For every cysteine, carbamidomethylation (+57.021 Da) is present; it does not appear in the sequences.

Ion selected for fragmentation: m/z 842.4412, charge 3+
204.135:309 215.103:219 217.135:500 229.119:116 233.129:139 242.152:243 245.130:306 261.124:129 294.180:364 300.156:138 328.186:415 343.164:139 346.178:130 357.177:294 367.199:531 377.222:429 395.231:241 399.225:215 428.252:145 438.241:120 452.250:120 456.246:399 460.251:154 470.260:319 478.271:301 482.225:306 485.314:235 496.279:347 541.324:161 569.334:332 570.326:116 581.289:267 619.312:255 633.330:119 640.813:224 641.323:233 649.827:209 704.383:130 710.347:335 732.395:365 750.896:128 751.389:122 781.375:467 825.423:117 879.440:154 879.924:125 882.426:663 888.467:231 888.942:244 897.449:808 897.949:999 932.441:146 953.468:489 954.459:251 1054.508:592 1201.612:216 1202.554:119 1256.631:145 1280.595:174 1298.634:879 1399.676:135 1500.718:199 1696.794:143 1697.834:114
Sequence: VDIAGIYPPVTTPFTATAEVDYGK (99%)
Modifications: none
Mass error: +11.1 ppm
Explained intensity: 72%
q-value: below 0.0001
Protein: 4-hydroxy-2-oxoglutarate aldolase, mitochondrial (HOGA1, Q86XE5)
Residues: 33-56
Taxon: Homo sapiens
Labelled peaks:
204.135 309 y2
215.103 219 b2
217.135 500 PF-CO internal
229.119 116 DI internal
233.129 139 YP-CO internal
242.152 243 IAG internal
245.130 306 PF internal
261.124 129 YP internal
294.180 364 PPV internal
300.156 138 DIA internal
328.186 415 b3
343.164 139 unknown
346.178 130 TPF internal
357.177 294 DIAG internal
367.199 531 y3
377.222 429 unknown
395.231 241 PPVT internal
399.225 215 b4
428.252 145 a5
438.241 120 b5-H2O
452.250 120 unknown
456.246 399 b5
460.251 154 unknown
470.260 319 unknown
478.271 301 unknown
482.225 306 y4
485.314 235 unknown
496.279 347 PPVTT internal
541.324 161 unknown
569.334 332 b6
570.326 116 unknown
581.289 267 y5
619.312 255 unknown
633.330 119 unknown
640.813 224 y12-H2O++
641.323 233 unknown
649.827 209 y12++
704.383 130 unknown
710.347 335 y6
732.395 365 b7
750.896 128 unknown
751.389 122 unknown
781.375 467 y7
825.423 117 unknown
879.440 154 unknown
879.924 125 unknown
882.426 663 y8
888.467 231 unknown
888.942 244 y17-NH3++
897.449 808 y17++
897.949 999 y17++ isotope
932.441 146 unknown
953.468 489 y9
954.459 251 unknown
1054.508 592 y10
1201.612 216 unknown
1202.554 119 unknown
1256.631 145 unknown
1280.595 174 unknown
1298.634 879 y12
1399.676 135 y13
1500.718 199 y14
1696.794 143 unknown
1697.834 114 unknown

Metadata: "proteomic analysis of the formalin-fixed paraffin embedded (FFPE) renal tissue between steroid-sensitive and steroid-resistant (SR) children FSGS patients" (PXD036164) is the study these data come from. Sample: Homo sapiens. Recorded for this sample: material: kidney biopsy, formalin-fixed paraffin-embedded; clinical group: focal segmental glomerulosclerosis (children). The digest was prepared with trypsin. Instrument: Q Exactive HF; fragmentation: HCD.